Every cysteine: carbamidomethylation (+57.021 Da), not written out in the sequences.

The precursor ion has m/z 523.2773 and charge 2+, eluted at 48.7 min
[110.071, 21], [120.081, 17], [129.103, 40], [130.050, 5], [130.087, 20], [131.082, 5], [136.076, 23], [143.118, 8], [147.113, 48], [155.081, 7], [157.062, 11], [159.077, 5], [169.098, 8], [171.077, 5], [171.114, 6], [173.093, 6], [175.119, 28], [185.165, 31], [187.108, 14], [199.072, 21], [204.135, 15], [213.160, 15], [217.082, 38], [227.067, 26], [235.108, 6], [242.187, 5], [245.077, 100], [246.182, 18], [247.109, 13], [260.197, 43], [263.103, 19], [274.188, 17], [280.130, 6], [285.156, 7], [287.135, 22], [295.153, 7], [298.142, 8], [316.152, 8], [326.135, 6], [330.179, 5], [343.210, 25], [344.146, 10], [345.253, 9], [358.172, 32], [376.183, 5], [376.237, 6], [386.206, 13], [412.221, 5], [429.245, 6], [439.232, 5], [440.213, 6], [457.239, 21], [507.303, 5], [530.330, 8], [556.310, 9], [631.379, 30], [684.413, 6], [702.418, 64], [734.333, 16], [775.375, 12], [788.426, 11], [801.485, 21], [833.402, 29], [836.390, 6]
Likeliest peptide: [Acetyl]-SDVATNAVVK, probability 0.80
Neutral mass: 1044.540 Da
Peak annotations: y1-H2O at 129.103 | b1 at 130.050 | y1-NH3 at 130.087 | y1 at 147.113 | a2 at 217.082 | b2-H2O at 227.067 | b2 at 245.077 | y2 at 246.182 | int(NAV) at 285.156 | int(ATN) at 287.135 | a3 at 316.152 | b3-H2O at 326.135 | b3 at 344.146 | y3 at 345.253 | int(ATNA) at 358.172 | int(VATN) at 386.206 | y5 at 530.330 | y6 at 631.379 | y7 at 702.418 | y8 at 801.485

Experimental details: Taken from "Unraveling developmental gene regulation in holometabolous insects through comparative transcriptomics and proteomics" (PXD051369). In terms of species, the sample is from Bombyx mori. Peptides were produced with trypsin as the protease. Measured on Orbitrap Exploris 480 (HCD).